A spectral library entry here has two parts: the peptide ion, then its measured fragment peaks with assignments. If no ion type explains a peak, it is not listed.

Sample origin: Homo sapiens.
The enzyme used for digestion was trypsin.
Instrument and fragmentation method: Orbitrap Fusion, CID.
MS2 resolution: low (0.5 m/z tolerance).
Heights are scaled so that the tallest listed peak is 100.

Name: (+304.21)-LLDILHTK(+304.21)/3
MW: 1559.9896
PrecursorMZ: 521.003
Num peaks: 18
345.3 20 y3++
449.4 12 y5-H2O++
451.3 26 y1
452.3 6 y1 isotope
458.2 19 y5++
505.3 20 b6++
515.1 100 precursor-H2O+++
552.4 24 y2
553.3 6 y2 isotope
646.4 22 b3
647.4 7 b3 isotope
671.4 3 y3-H2O
689.4 7 y3
690.4 3 y3 isotope
759.5 9 b4
760.5 3 b4 isotope
872.6 21 b5
873.6 7 b5 isotope
Match probability: 0.99

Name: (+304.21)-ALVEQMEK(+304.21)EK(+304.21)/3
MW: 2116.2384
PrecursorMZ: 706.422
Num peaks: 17
376.3 22 b1
451.4 100 y1
452.3 17 y1 isotope
489.3 53 b2
490.4 22 b2 isotope
580.4 39 y2
581.5 20 y2 isotope
588.4 32 b3
717.5 33 b4
718.5 12 b4 isotope
833.8 68 b9++
845.6 14 b5
871.9 55 y9++
976.5 13 b6
994.6 86 y3-H2O
995.7 62 y3-H2O isotope
1105.6 15 b7
Match probability: 0.99